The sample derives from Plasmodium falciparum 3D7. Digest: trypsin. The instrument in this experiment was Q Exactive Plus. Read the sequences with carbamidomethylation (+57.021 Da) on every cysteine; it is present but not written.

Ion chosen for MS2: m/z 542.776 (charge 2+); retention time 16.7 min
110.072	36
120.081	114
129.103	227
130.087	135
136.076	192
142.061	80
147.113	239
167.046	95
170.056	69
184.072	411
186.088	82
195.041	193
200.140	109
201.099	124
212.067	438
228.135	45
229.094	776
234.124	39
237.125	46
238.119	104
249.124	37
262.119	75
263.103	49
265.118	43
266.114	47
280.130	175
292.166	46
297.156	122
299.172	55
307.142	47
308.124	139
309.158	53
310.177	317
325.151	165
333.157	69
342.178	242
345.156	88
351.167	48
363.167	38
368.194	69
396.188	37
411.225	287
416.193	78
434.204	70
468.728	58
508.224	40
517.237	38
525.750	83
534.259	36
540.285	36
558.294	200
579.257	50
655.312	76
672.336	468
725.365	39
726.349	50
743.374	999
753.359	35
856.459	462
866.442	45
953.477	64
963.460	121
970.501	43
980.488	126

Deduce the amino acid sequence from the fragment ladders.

From precursor m/z 542.776 and charge 2+, the neutral mass comes to 1083.537 Da.

The y-ion series, read from the C-terminus, with a start of 19.018 (water plus a proton):
y1 147.113: +128.095 = K
y2 310.177: +163.064 = Y
y3 411.225: +101.048 = T
y4 558.294: +147.069 = F
y5 672.336: +114.042 = N
y6 743.374: +71.038 = A
y7 856.459: +113.085 = L/I
y8 970.501: +114.042 = N
From the end of the y ladder to the whole peptide (MH+): 114.04 = N

b ions read from the N-terminal end; the starting point is a proton (1.007):
b2 229.094: +228.087 = a gap that fits M + P, or N + N (order open)
b3 342.178: +113.084 = L/I

The matched peptide reads NNLANFTYK and has a calculated mass of 1083.535 Da. The masses do not tell L from I, so that choice is not read from the ladders.

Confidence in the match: 99%
Fragment matches:
F immonium: 120.081
y1-H2O: 129.103
y1-NH3: 130.087
Y immonium: 136.076
y1: 147.113
int(AN): 186.088
int(NL-CO): 200.140
a2: 201.099
b2-NH3: 212.067
int(NL): 228.135
b2: 229.094
int(NF-CO): 234.124
int(TY-CO): 237.125
int(FT): 249.124
int(NF): 262.119
int(TY): 265.118
y2-H2O: 292.166
int(NLA): 299.172
y2: 310.177
b3-NH3: 325.151
int(ANF): 333.157
b3: 342.178
int(NFT-H2O): 345.156
int(NFT): 363.167
b4-NH3: 396.188
y3: 411.225
int(ANFT): 434.204
prec-NH3++: 534.259
y4-H2O: 540.285
y4: 558.294
y5-NH3: 655.312
y5: 672.336
y6-H2O: 725.365
y6-NH3: 726.349
y6: 743.374
y7: 856.459
y8-NH3: 953.477
y8: 970.501